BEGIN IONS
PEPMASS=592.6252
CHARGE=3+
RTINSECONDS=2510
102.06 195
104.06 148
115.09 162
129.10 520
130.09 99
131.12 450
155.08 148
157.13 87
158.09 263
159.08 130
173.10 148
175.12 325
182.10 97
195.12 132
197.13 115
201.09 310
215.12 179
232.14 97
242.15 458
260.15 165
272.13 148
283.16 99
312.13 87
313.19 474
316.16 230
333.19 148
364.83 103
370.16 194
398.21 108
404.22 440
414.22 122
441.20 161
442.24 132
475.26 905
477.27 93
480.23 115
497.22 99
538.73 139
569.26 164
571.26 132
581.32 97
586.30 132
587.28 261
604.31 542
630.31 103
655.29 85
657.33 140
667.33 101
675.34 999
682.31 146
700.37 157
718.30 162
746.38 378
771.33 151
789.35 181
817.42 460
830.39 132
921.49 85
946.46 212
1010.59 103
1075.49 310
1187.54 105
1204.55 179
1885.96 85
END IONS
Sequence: LQAMKEEEAAAEAATGR
How sure: secure
PTMs: none
Chemical formula: C72H122N22O28S
Matched intensity: 60%
Backbone bonds with an ion: 14 of 16
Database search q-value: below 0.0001
Organism: Corynebacterium glutamicum
Neutral mass: 1774.854 Da
Explained peaks: 675.34 y7 | 475.26 y5 | 604.31 y6 | 313.19 b3 | 817.42 y9 | 242.15 b2 | 404.22 y4 | 746.38 y8 | 175.12 y1 | 201.09 EA internal | 1075.49 y11 | 158.09 y1-NH3 | 587.28 y6-NH3 | 316.16 y3-NH3 | 946.46 y10 | 102.06 E immonium | 215.12 y2-NH3 | 1204.55 y12 | 104.06 M immonium | 333.19 y3 | 657.33 y7-H2O | 586.30 y6-H2O | 830.39 b7 | 480.23 b8++ | 1187.54 y12-NH3 | 232.14 y2

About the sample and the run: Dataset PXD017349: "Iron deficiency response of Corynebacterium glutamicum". The sample under study is from Corynebacterium glutamicum ATCC 13032. Proteolysis was carried out with trypsin. Spectra were acquired on TripleTOF 6600.